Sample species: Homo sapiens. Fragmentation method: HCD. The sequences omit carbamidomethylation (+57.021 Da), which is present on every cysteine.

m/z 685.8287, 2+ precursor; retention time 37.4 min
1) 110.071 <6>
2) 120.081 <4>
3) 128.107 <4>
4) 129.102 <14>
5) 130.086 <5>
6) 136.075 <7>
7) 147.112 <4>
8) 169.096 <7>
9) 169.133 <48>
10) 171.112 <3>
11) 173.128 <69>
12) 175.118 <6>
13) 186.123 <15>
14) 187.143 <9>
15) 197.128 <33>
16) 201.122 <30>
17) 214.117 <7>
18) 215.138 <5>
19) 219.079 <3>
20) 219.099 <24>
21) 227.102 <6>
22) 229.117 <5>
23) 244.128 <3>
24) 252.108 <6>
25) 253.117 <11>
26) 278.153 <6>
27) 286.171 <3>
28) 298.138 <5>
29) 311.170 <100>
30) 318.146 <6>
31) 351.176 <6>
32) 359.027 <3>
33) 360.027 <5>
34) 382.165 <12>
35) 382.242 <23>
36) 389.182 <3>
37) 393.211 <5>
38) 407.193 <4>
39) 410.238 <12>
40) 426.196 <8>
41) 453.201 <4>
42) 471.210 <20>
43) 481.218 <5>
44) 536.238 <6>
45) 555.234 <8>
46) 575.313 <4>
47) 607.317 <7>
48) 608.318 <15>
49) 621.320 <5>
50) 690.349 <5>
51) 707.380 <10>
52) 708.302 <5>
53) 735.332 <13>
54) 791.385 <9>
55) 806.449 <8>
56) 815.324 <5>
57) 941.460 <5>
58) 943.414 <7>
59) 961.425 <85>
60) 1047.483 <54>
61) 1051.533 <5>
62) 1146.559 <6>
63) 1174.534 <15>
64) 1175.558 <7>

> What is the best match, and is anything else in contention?
PVNVPEAQEEMK
Match probability: 0.99

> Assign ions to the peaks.
311.17 [b3], 961.43 [y8], 169.13 [a2], 197.13 [b2], 382.24 [a4], 1174.53 [y10], 186.12 [int VN-CO], 129.10 [y1-H2O], 735.33 [y6], 410.24 [b4], 426.20 [int PEAQ], 555.23 [int PEAQE], 214.12 [int VN], 943.41 [y8-H2O], 536.24 [y4], 227.10 [int PE], 278.15 [y2], 298.14 [int PEA], 690.35 [b7-NH3], 393.21 [b4-NH3], 130.09 [y1-NH3], 481.22 [y8^2], 407.19 [y3], 147.11 [y1], 389.18 [y3-H2O]

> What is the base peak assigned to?
m/z 311.170 is due to b3, that is, the first 3 residues (PVN), charge 1+.

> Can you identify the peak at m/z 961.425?
For m/z 961.425, the assignment is y8: the last 8 residues (PEAQEEMK), charge 1+.

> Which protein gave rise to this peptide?
Bifunctional glutamate/proline--tRNA ligase (EPRS1, P07814), residues 517 to 528.

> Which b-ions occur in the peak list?
b2, b3 and b4.